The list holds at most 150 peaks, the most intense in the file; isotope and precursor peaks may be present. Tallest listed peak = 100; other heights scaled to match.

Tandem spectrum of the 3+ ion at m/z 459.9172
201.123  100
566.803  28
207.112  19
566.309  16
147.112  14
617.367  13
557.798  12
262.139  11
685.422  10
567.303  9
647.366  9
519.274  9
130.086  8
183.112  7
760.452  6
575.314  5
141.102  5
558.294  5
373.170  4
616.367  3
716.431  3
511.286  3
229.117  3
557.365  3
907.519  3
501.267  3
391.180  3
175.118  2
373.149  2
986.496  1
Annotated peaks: 147.112 y(1) +K; 262.139 y(2) +N[Deamidated]; 391.180 y(3) +E; 519.274 y(4) +K; 647.366 y(5) +K; 760.452 y(6) +L; 907.519 y(7) +F; 511.286 y(8)²⁺ +N; 575.314 y(9)²⁺ +Q; 229.117 b(2) +DL; 130.086 y(1)-NH3; 373.170 y(3)-H2O; 501.267 y(4)-H2O; 566.309 y(9)-H2O²⁺; 566.803 y(9)-NH3²⁺; 201.123 a(2); 567.303 y(9)-NH3²⁺+i
Rank 1: DLQNFLKKEN[Deamidated]K (99%)
Calculated monoisotopic mass: 1376.7300 Da
Matched intensity: 74%
Bond coverage: 9 of 10
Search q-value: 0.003
Precursor neutral mass: 1376.730 Da
Residues the ladder does not order: D1-L2

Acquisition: Sample details: organism: Homo sapiens (ancient); material: dental calculus; extract: demineralized, SP3 protein extraction. The protease used was trypsin. Spectra were acquired on Q Exactive.